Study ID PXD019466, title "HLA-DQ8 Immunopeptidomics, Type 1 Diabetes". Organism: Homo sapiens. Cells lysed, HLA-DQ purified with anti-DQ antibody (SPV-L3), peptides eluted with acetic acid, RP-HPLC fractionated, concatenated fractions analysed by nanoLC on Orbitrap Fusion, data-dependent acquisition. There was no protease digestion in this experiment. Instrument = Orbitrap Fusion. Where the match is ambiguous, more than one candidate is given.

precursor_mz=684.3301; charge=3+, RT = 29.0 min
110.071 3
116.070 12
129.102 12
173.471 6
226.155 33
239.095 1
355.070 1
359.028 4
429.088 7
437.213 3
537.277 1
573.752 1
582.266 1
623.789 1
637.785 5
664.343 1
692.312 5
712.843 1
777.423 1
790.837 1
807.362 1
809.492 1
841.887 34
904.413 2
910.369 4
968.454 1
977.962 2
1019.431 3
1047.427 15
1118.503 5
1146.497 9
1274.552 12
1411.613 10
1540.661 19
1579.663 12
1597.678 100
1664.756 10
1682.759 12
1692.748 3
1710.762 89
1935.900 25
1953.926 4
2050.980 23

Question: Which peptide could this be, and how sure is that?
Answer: {"EEQRYTCHVQHEGLPKP": "99%"}

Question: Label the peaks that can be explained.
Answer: b13 = 1597.678 | b14 = 1710.762 | y2-H2O = 226.155 | b16 = 1935.900 | precursor = 2050.980 | b12 = 1540.661 | b8 = 1047.427 | b10 = 1274.552 | b13-H2O = 1579.663 | y1 = 116.070 | a14 = 1682.759 | b11 = 1411.613 | b9 = 1146.497 | b10++ = 637.785 | a9 = 1118.503 | b7 = 910.369 | a8 = 1019.431 | int(HEGL) = 437.213 | imm. H = 110.071 | b14-H2O = 1692.748 | b15++ = 904.413 | b9++ = 573.752 | b6 = 807.362 | b13-NH3++ = 790.837 | y7 = 777.423 | b16++ = 968.454

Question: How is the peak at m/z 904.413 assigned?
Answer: The peak at m/z 904.413 is the ion b15++, which here means the first 15 residues (EEQRYTCHVQHEGLP), charge 2+.